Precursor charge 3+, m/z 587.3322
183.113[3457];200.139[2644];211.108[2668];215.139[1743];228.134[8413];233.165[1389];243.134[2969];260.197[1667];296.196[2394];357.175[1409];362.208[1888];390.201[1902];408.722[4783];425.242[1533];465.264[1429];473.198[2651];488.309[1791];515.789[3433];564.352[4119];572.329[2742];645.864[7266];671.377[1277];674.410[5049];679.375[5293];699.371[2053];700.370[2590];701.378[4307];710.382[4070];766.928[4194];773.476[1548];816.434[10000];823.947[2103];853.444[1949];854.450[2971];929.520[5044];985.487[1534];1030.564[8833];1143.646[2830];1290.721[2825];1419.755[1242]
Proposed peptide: LNLQ[Deamidated]FLTLHDYLLR [99%]
Modifications: deamidation on Q4
Formula: C83H130N20O22
Calculated mass: 1758.9669 Da
Mass error: +4.5 ppm
Matched intensity: 74%
Backbone bonds with an ion: 10 of 13
Taxon: Homo sapiens
Order not shown by the fragments: Y11-R14
Peak assignments:
183.113[3457] ?;200.139[2644] a2;211.108[2668] b2-17;215.139[1743] internal LT;228.134[8413] b2;233.165[1389] ?;243.134[2969] internal LQ[Deamidated];260.197[1667] ?;296.196[2394] ?;357.175[1409] internal NLQ[Deamidated];362.208[1888] internal FLT;390.201[1902] internal LQ[Deamidated]F;408.722[4783] y6(2+);425.242[1533] ?;465.264[1429] y7(2+);473.198[2651] ?;488.309[1791] ?;515.789[3433] y8(2+);564.352[4119] y4;572.329[2742] y9(2+);645.864[7266] y10(2+);671.377[1277] ?;674.410[5049] ?;679.375[5293] y5;699.371[2053] ?;700.370[2590] ?;701.378[4307] y11-18(2+);710.382[4070] y11(2+);766.928[4194] y12(2+);773.476[1548] ?;816.434[10000] y6;823.947[2103] y13(2+);853.444[1949] ?;854.450[2971] ?;929.520[5044] y7;985.487[1534] ?;1030.564[8833] y8;1143.646[2830] y9;1290.721[2825] y10;1419.755[1242] y11

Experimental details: Biological source: Homo sapiens. The proteins had been digested by trypsin. The technique used to fragment the peptides was HCD.